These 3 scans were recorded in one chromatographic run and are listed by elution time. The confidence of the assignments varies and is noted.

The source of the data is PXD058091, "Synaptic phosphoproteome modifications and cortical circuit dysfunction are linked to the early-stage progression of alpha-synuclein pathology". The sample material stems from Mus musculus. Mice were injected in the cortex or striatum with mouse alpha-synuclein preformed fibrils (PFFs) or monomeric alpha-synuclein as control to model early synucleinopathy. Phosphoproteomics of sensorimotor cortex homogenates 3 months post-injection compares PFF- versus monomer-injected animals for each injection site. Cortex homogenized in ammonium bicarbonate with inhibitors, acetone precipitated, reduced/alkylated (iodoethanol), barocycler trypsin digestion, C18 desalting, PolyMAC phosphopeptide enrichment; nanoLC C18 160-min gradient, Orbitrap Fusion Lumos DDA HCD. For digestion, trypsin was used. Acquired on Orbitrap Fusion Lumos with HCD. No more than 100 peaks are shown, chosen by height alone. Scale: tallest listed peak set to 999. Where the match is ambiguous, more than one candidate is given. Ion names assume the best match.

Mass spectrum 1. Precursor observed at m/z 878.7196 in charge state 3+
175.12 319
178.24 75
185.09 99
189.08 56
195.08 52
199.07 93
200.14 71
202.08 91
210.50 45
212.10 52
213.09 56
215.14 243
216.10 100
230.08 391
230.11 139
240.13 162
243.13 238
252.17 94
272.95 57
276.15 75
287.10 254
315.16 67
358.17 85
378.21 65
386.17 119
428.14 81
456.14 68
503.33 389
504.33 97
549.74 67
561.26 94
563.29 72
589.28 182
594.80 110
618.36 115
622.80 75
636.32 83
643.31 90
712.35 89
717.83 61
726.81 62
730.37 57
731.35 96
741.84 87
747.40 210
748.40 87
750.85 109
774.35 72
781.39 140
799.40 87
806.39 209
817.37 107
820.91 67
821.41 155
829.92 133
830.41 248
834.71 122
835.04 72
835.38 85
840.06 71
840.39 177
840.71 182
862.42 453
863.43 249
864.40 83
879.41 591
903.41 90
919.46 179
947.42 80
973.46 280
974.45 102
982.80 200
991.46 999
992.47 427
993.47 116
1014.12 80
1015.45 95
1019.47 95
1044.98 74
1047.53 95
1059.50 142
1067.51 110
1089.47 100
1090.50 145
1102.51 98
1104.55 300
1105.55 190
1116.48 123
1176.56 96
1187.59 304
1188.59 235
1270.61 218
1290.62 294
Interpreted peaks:
175.12	y1
503.33	y4
252.17	y4++
618.36	y5
747.40	y6
862.42	y7
991.46	y8
1104.55	y9
230.08	b2
287.10	b3
386.17	b4
643.31	b6
817.37	b8
730.37	y6-NH3
973.46	y8-H2O
1187.59	y10-H3PO4
1116.48	b11-H2O
202.08	a2
358.17	a4
215.14	int IE-CO
216.10	int TN
243.13	int IE
504.33	y4 iso1
748.40	y6 iso1
863.43	y7 iso1
992.47	y8 iso1
993.47	y8 iso2
1105.55	y9 iso1
1188.59	y10-H3PO4 iso1
Candidate: NDGVKESSESTNTT[+79.9663]IEDEDTKVR (outside chance, 35%); else NDGVKESSES[+79.9663]TNTTIEDEDTKVR (outside chance, 30%); else NDGVKESSESTNT[+79.9663]TIEDEDTKVR (outside chance, 15%); else NDGVKESSEST[+79.9663]NTTIEDEDTKVR (outside chance, 10%)
Same sequence; the site is what is uncertain.
Taxon: Mus musculus
Neutral mass: 2633.137 Da

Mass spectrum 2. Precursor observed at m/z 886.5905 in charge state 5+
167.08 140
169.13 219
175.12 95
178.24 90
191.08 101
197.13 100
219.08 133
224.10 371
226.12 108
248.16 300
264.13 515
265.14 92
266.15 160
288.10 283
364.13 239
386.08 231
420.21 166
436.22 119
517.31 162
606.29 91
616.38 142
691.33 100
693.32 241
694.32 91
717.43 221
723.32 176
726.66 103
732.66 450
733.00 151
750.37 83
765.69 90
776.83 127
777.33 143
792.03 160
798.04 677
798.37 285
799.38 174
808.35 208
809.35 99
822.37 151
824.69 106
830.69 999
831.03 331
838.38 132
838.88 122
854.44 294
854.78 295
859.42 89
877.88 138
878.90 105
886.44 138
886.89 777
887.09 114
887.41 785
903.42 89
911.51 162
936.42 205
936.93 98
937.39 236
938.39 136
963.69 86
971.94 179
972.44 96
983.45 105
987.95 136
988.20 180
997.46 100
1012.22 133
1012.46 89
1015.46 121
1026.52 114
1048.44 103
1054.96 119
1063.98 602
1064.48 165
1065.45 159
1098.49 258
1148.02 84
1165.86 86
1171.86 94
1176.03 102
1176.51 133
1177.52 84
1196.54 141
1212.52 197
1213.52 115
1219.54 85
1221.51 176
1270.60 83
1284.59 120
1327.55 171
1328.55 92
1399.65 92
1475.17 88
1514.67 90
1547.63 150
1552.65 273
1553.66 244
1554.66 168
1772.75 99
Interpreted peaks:
248.16	y2
420.21	y4
606.29	y5
693.32	y6
808.35	y7
937.39	y8
1065.45	y9
1212.52	y10
1327.55	y11
1552.65	y13
776.83	y13++
1176.03	y20++
1219.54	y21++
219.08	b2
386.08	b3
1048.44	y9-NH3
288.10	b3-H3PO4
723.32	b8-H3PO4
191.08	a2
436.22	int PPPSG
694.32	y6 iso1
777.33	y13++ iso1
809.35	y7 iso1
938.39	y8 iso1
1213.52	y10 iso1
1328.55	y11 iso1
1553.66	y13 iso1
1554.66	y13 iso2
Candidate: M[+15.9949]AS[+79.9663]PPPSGPPSAAHTPFHQSPVEEKSEPQDFQEDSWGDTK (favoured, 80%); else another sequence or form (outside chance, 20%)
Neutral mass: 4427.916 Da

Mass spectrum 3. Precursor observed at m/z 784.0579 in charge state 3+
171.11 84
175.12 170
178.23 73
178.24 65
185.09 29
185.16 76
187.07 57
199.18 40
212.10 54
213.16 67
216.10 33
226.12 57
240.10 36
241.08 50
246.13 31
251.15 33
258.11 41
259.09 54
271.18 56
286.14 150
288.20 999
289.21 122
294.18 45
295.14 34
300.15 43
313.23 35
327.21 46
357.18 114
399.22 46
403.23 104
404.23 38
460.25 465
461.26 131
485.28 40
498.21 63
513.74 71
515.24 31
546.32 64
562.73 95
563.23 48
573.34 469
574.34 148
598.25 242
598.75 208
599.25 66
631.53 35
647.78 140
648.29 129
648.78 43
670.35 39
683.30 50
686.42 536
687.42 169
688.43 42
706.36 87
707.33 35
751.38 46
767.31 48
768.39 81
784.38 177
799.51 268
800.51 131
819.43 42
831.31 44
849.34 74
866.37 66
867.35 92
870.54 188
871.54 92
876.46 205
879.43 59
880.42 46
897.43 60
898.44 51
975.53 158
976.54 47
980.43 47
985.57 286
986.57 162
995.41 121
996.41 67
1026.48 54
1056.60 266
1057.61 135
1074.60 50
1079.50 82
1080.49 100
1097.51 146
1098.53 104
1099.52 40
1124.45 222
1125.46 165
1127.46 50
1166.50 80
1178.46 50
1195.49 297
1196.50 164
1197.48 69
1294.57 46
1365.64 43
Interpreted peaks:
175.12	y1
288.20	y2
403.23	y3
460.25	y4
573.34	y5
686.42	y6
799.51	y7
870.54	y8
985.57	y9
1056.60	y10
213.16	b2
327.21	b3
485.28	b5
767.31	b7
866.37	b8
995.41	b9
1124.45	b10
1195.49	b11
1294.57	b12
271.18	y2-NH3
768.39	b8-H3PO4
849.34	b8-NH3
897.43	b9-H3PO4
1026.48	b10-H3PO4
1097.51	b11-H3PO4
1178.46	b11-NH3
185.16	a2
171.11	int AV
187.07	int AD
216.10	int NT
241.08	int EE-H2O
258.11	int ADA
259.09	int EE
286.14	int VAD
300.15	int EAV
357.18	int AVAD
399.22	int LLGD
289.21	y2 iso1
404.23	y3 iso1
461.26	y4 iso1
574.34	y5 iso1
687.42	y6 iso1
688.43	y6 iso2
800.51	y7 iso1
871.54	y8 iso1
986.57	y9 iso1
996.41	b9 iso1
1057.61	y10 iso1
1098.53	b11-H3PO4 iso1
1099.52	b11-H3PO4 iso2
1125.46	b10 iso1
1196.50	b11 iso1
Candidate: VLNTGS[+79.9663]DVEEAVADALLLGDIR (favoured, 80%); else VLNT[+79.9663]GSDVEEAVADALLLGDIR (outside chance, 20%)
Same sequence; the site is what is uncertain.
Taxon: Mus musculus
Neutral mass: 2349.152 Da